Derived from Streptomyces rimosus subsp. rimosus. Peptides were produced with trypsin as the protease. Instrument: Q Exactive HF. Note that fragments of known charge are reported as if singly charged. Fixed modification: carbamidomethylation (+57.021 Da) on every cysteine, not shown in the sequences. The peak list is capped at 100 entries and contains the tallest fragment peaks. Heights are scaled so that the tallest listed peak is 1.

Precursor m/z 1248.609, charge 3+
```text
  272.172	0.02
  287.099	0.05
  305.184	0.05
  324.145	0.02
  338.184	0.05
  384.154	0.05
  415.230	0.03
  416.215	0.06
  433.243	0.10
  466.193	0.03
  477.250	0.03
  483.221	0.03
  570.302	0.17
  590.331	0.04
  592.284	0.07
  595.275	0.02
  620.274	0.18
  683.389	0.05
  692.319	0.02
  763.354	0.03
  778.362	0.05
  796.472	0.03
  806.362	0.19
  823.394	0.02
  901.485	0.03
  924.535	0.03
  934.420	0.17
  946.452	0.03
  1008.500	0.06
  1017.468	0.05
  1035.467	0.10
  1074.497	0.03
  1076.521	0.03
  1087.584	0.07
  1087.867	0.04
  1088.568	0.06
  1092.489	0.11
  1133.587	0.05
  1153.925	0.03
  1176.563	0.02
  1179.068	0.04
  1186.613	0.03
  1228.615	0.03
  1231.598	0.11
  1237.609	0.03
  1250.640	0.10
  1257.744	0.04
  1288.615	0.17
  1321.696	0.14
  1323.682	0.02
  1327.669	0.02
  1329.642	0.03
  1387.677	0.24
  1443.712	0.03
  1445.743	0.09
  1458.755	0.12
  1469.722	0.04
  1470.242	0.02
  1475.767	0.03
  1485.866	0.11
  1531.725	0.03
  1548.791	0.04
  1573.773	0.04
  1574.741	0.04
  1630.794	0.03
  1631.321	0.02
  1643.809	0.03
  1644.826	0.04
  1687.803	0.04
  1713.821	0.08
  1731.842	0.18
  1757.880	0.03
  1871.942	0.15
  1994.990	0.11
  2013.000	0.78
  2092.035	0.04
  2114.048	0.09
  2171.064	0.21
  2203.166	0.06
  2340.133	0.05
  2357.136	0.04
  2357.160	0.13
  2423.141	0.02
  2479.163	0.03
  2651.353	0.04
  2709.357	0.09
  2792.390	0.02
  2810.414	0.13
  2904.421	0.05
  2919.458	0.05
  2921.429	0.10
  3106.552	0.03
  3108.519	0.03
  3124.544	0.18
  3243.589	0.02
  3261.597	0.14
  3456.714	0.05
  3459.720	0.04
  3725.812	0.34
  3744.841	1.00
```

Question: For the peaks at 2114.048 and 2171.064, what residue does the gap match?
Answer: The difference is 57.016, which corresponds to glycine (G), residue mass 57.021.

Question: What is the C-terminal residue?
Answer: Lysine (K)

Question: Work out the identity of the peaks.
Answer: 305.18 is y(3) | 433.24 is y(4) | 570.30 is y(5) | 683.39 is y(6) | 796.47 is y(7) | 924.54 is y(8) | 1087.58 is y(9) | 1250.64 is y(10) | 1321.70 is y(11) | 1458.76 is y(12) | 1757.88 is y(15) | 2013.00 is y(18) | 2114.05 is y(19) | 2171.06 is y(20) | 2357.14 is y(21) | 1179.07 is y(21)(2+) | 1228.62 is y(22)(2+) | 2709.36 is y(25) | 2810.41 is y(26) | 1469.72 is y(27)(2+) | 3124.54 is y(28) | 3261.60 is y(29) | 1631.32 is y(29)(2+) | 287.10 is b(3) | 384.15 is b(4) | 483.22 is b(5) | 620.27 is b(6) | 806.36 is b(7) | 934.42 is b(8) | 1035.47 is b(9) | 1092.49 is b(10) | 595.28 is b(11)(2+) | 1288.62 is b(12) | 1387.68 is b(13) | 1573.77 is b(14) | 1630.79 is b(15) | 1731.84 is b(16) | 2423.14 is b(23) | 415.23 is y(4)-18 | 416.22 is y(4)-17 | 1994.99 is y(18)-18 | 2340.13 is y(21)-17 | 2792.39 is y(26)-18 | 2921.43 is y(27)-17 | 3106.55 is y(28)-18 | 3243.59 is y(29)-18 | 466.19 is b(5)-17 | 1017.47 is b(9)-18 | 1713.82 is b(16)-18 | 592.28 is a(6) | 778.36 is a(7) | 324.15 is HW internal

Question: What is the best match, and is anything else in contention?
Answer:
- DGNPVHWQTGPVVWGTPGTNGQHAYYQLLHQGTK | 99%

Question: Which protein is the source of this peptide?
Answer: Glucose-6-phosphate isomerase (pgi, A0ABY3Z9F7), residues 367 to 400.